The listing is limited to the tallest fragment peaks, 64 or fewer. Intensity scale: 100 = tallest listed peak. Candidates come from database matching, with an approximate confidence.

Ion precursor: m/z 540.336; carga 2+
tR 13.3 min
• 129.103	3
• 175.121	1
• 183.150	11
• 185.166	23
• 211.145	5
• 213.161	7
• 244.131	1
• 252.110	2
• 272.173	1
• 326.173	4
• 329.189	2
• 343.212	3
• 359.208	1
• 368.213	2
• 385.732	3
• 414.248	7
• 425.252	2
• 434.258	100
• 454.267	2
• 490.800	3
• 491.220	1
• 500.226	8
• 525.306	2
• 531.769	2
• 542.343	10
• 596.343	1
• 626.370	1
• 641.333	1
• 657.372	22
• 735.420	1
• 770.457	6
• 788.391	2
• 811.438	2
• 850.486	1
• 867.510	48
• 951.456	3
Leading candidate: VIPIDKAAPR
Probability: 99%
Theoretical neutral mass: 1078.6499 Da
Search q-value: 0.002
Protein: Iron-only hydrogenase maturation protein HydF (SAMN02745219_01261, A0A1M6ENH9)
Neutral mass: 1078.657 Da
Termini: one end was not made by the enzyme
Order not fixed by the main ion series: none
Peak annotations: 175.12 is y1 | 183.15 is internal IP-CO | 185.17 is a2 | 211.15 is internal IP | 213.16 is b2 | 244.13 is internal DK | 272.17 is y2 | 326.17 is internal PID | 329.19 is y6++ | 343.21 is y3 | 385.73 is y7++ | 414.25 is y4 | 425.25 is y8-H2O++ | 434.26 is y8++ | 454.27 is internal PIDK | 490.80 is y9++ | 525.31 is internal PIDKA | 542.34 is y5 | 596.34 is internal PIDKAA | 657.37 is y6 | 770.46 is y7 | 850.49 is y8-NH3 | 867.51 is y8

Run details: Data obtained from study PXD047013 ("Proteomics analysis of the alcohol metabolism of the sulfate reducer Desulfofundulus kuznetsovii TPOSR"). The sample derives from Desulfofundulus sp. TPOSR. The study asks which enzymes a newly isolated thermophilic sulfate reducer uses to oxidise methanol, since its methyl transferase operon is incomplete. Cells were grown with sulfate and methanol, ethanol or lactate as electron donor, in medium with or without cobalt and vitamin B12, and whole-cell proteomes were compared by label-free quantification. Sample details: strain: TPOSR (DSM 110707); genome: GCF_011393055.1; material: cells; treatment: methanol (20 mM) as electron donor; time: mid-exponential phase. Protein cleavage by trypsin. MS instrument: Orbitrap Exploris 480 | fragmentation: HCD.